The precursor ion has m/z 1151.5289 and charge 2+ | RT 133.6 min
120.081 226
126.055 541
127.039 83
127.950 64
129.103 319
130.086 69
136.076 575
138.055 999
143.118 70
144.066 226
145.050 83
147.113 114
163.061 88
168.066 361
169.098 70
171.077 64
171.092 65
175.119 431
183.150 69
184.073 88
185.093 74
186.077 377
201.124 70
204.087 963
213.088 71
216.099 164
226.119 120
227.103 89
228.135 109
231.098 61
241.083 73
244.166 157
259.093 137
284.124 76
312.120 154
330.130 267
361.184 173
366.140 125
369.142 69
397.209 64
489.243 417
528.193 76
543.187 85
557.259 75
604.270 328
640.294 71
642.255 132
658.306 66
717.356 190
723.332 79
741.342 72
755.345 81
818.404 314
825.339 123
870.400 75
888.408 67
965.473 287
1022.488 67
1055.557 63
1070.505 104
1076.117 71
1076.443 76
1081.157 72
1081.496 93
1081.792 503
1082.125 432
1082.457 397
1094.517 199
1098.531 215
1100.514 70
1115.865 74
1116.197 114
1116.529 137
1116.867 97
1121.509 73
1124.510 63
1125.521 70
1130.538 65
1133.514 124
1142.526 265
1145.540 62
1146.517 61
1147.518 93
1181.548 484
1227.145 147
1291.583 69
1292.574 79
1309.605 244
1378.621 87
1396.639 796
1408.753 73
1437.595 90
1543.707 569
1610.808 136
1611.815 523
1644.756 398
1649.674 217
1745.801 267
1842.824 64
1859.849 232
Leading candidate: EEALNTTFSQSEFTLDQGER
P(correct): 99%
Other candidates: none in contention
PTMs: none; Elemental formula: C97H148N26O39; Precursor error: +1.5 ppm; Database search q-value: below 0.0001; Measured neutral mass: 2301.043 Da
Peak identities: {"120.081": "F immonium", "175.119": "y1", "231.098": "a2", "241.083": "b2-H2O", "259.093": "b2", "312.120": "b3-H2O", "330.130": "b3", "361.184": "y3", "489.243": "y4", "557.259": "b5", "604.270": "y5", "640.294": "b6-H2O", "658.306": "b6", "717.356": "y6", "741.342": "b7-H2O", "818.404": "y7", "888.408": "b8-H2O", "965.473": "y8", "1022.488": "y18 2+", "1094.517": "y9", "1121.509": "b10", "1142.526": "precursor-H2O 2+", "1181.548": "y10", "1292.574": "y11-NH3", "1309.605": "y11", "1378.621": "y12-H2O", "1396.639": "y12", "1543.707": "y13", "1644.756": "y14", "1745.801": "y15", "1842.824": "y16-NH3", "1859.849": "y16"}

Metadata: The sample originates from Bombyx mori. Peptides were generated by digestion with trypsin. The spectra come from Q Exactive HF, and fragmentation was by HCD.